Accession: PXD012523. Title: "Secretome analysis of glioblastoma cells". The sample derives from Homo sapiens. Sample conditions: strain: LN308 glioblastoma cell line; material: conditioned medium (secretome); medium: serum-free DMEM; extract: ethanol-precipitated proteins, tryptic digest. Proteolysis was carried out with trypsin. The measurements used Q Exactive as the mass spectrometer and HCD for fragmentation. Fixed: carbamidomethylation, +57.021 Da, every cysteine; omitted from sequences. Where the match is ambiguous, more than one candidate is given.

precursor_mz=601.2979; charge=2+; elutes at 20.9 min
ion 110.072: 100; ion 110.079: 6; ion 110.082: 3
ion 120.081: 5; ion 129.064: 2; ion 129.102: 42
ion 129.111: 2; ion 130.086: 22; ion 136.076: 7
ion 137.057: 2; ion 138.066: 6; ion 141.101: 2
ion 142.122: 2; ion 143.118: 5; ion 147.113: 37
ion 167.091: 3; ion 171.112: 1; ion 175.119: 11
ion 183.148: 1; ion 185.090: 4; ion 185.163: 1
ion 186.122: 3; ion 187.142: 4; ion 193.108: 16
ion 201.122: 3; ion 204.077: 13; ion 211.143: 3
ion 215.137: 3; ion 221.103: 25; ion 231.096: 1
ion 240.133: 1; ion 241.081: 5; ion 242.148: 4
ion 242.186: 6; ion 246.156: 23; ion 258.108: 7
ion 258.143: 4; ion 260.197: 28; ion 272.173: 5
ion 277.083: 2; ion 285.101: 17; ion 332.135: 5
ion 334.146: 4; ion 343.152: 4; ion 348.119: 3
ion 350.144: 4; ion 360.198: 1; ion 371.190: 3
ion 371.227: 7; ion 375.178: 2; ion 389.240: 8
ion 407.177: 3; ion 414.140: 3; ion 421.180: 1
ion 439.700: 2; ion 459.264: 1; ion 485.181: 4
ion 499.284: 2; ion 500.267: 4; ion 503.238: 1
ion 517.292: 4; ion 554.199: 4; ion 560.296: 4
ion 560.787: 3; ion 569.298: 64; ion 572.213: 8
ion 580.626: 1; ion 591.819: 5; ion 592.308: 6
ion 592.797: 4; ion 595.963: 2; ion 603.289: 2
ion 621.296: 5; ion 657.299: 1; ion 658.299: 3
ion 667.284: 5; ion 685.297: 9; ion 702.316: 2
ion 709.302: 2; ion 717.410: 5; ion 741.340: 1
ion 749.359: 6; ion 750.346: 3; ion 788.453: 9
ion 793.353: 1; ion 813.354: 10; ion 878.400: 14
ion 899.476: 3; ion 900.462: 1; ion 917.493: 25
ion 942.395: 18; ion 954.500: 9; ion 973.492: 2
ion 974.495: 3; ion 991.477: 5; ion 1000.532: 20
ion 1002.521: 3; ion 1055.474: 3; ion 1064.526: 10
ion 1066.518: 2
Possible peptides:
- HM[Oxidation]EASLQELK - 0.99
Theoretical neutral mass: 1200.5809 Da
Error: +0.3 ppm
Bond coverage: 9 of 9
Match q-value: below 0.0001
Protein match: Insulin-like growth factor-binding protein 5 (IGFBP5, P24593)
Protein positions: 195-204
Taxon: Homo sapiens
Observed mass: 1200.581 Da
Order not fixed by the main ion series: none
Annotation:
  147.113 y1
  260.197 y2
  389.240 y3
  517.292 y4
  717.410 y6
  788.453 y7
  917.493 y8
  1064.526 y9
  285.101 b2
  414.140 b3
  485.181 b4
  572.213 b5
  685.297 b6
  343.152 b6^2+
  813.354 b7
  407.177 b7^2+
  942.395 b8
  1055.474 b9
  129.102 y1-H2O
  130.086 y1-NH3
  242.186 y2-H2O
  371.227 y3-H2O
  499.284 y4-H2O
  500.267 y4-NH3
  899.476 y8-H2O
  900.462 y8-NH3
  1000.532 y9-CH4SO
  221.103 b2-CH4SO
  350.144 b3-CH4SO
  421.180 b4-CH4SO
  554.199 b5-H2O
  621.296 b6-CH4SO
  667.284 b6-H2O
  334.146 b6-H2O^2+
  749.359 b7-CH4SO
  878.400 b8-CH4SO
  991.477 b9-CH4SO
  657.299 a6
  569.298 precursor-CH4SO^2+
  201.122 internal SL
  242.148 internal LQ
  258.108 internal QE
  277.083 internal M[Oxidation]E
  348.119 internal M[Oxidation]EA
  371.190 internal LQE
  110.072 H immonium